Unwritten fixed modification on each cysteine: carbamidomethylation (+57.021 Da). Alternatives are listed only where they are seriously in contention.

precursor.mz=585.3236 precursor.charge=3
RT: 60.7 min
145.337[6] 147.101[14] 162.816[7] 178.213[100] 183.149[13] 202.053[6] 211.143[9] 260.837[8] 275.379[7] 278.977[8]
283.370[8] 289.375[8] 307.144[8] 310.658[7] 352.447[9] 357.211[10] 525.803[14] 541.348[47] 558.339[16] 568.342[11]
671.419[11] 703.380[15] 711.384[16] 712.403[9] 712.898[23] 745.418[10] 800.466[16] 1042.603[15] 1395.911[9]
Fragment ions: 800.466 y7+, 558.339 y5+, 1042.603 y8+, 671.419 y6+
Candidate sequences:
#1 QGSPLTQK(gg)ELAQLAR (probable)
Modified residues: a diglycine remnant of ubiquitin on K8; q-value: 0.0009; Stretches of unproven order: Q1-Q7, A11-R15

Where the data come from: Species: Homo sapiens. HEK293T lysates trypsin-digested; K-ε-GG ubiquitin remnant peptides enriched (PTMScan kit); EASY-nLC 1200 C18 120-min gradient; Orbitrap Fusion Lumos DDA, HCD 30%. Conditions of this sample: strain: HEK293T; material: cells; genotype: mysterin wild type overexpression; extract: K-ε-GG ubiquitin remnant peptide enrichment. Digest: trypsin. Fragmentation was carried out by HCD, with Orbitrap Fusion Lumos as the instrument.